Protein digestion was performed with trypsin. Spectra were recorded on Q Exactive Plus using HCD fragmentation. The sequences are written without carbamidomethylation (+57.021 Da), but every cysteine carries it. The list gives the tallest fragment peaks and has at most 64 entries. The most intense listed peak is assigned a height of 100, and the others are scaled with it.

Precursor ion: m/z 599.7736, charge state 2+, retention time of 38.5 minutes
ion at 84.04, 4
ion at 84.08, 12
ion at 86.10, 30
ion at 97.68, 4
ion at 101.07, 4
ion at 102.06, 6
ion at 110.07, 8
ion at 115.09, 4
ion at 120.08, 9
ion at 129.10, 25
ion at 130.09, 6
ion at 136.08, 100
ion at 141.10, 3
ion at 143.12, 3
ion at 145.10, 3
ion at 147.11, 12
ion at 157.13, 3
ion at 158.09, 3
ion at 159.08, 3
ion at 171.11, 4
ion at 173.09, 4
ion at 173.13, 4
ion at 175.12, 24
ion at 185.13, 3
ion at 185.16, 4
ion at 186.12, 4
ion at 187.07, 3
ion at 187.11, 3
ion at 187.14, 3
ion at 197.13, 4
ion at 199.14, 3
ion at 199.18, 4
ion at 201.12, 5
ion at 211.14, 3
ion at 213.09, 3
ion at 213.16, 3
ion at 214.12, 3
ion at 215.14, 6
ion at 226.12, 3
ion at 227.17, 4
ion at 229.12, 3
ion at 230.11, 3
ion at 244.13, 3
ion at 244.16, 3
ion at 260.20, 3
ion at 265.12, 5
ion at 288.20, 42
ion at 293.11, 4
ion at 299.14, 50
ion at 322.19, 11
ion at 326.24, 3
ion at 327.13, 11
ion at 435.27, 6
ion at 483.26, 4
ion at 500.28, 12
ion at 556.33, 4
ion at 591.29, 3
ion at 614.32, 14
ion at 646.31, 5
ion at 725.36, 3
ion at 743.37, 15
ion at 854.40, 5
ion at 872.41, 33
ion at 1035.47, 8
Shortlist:
* YYEENPDLR - firm
Chemical formula: C53H75N13O19; Theoretical neutral mass: 1197.5302 Da; Precursor mass error: +2.0 ppm; Bond coverage: 7 of 8; Neutral mass: 1197.533 Da
Peaks accounted for:
  175.12 y1
  288.20 y2
  500.28 y4
  614.32 y5
  743.37 y6
  872.41 y7
  1035.47 y8
  327.13 b2
  158.09 y1-NH3
  483.26 y4-NH3
  725.36 y6-H2O
  854.40 y7-H2O
  299.14 a2
  201.12 DL-CO internal
  213.09 PD internal
  229.12 DL internal
  265.12 YE-CO internal
  293.11 YE internal
  84.04 imm(E-H2O)
  86.10 imm(L/I)
  102.06 imm(E)
  136.08 imm(Y)